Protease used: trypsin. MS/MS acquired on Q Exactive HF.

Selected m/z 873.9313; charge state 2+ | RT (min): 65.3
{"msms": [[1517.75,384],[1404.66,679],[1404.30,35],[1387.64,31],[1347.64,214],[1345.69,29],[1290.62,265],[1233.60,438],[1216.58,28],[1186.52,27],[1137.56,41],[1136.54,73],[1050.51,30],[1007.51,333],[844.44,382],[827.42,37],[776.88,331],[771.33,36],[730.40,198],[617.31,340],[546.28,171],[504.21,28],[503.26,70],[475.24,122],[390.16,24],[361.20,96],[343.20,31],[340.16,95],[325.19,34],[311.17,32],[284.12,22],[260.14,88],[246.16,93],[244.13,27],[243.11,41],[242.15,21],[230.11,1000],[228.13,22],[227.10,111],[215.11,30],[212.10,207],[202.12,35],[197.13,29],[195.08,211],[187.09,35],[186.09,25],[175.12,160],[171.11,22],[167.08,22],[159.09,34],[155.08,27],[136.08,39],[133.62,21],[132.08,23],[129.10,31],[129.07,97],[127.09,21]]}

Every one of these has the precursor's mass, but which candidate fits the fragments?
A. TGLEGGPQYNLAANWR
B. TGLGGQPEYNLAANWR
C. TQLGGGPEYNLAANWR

C, TQLGGGPEYNLAANWR.

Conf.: high, 99%
Explained peaks: 175.12 is y1, 361.20 is y2, 475.24 is y3, 546.28 is y4, 617.31 is y5, 730.40 is y6, 844.44 is y7, 1007.51 is y8, 1136.54 is y9, 1233.60 is y10, 1290.62 is y11, 1347.64 is y12, 1404.66 is y13, 1517.75 is y14, 230.11 is b2, 343.20 is b3, 827.42 is y7-NH3, 1216.58 is y10-NH3, 1387.64 is y13-NH3, 212.10 is b2-H2O, 325.19 is b3-H2O, 202.12 is a2, 127.09 is internal GP-CO, 155.08 is internal GP, 171.11 is internal LG, 186.09 is internal AN, 227.10 is internal PE, 228.13 is internal NL, 242.15 is internal QL, 284.12 is internal GPE, 504.21 is internal PEYN, 136.08 is Imm-Y, 159.09 is Imm-W